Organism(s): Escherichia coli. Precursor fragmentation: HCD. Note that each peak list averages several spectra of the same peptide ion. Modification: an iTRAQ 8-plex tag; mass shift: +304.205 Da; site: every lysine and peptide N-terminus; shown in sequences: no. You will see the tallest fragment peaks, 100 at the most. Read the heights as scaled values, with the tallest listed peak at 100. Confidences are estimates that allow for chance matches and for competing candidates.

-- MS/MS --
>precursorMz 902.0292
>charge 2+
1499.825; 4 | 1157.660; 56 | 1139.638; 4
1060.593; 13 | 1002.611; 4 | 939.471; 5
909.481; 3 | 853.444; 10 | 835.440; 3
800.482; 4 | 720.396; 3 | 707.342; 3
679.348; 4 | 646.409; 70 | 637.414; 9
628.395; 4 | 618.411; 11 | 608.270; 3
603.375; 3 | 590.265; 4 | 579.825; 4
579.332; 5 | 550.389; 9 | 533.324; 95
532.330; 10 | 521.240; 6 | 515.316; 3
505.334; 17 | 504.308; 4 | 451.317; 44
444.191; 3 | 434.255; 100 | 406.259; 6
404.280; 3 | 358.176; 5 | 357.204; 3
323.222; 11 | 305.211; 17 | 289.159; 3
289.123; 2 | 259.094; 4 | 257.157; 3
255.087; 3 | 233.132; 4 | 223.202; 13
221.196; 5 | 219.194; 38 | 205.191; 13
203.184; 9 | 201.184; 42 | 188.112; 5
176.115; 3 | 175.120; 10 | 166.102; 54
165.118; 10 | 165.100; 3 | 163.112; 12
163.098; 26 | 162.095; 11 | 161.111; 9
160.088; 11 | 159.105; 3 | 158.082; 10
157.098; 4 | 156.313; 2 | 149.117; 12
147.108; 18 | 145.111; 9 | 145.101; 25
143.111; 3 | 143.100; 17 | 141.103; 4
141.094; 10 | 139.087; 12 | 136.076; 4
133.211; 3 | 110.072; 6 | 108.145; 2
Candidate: EVIPPYYSVK
Assignment confidence: 0.99
Competing matches: none in contention
Chemical formula: C72[13C]14H135N17[15N]2O22 | Calculated monoisotopic mass: 1802.0439 Da | Source protein: Carbamoyl phosphate synthase large chain (carB, P00968) | Species: Escherichia coli | Order not shown by the fragments: P5-Y6
Fragment matches:
- 136.08: Imm-Y
- 305.21: tag ion
- 358.18: internal PPY
- 406.26: a1
- 434.26: b1
- 451.32: y1
- 505.33: a2
- 515.32: b2-H2O
- 521.24: internal PPYY
- 533.32: b2
- 550.39: y2
- 579.33: y7²⁺
- 579.83: y7²⁺ iso1
- 608.27: internal PPYYS
- 618.41: a3
- 628.40: b3-H2O
- 637.41: y3
- 646.41: b3
- 707.34: internal PPYYSV
- 800.48: y4
- 1060.59: y6
- 1139.64: y7-H2O
- 1157.66: y7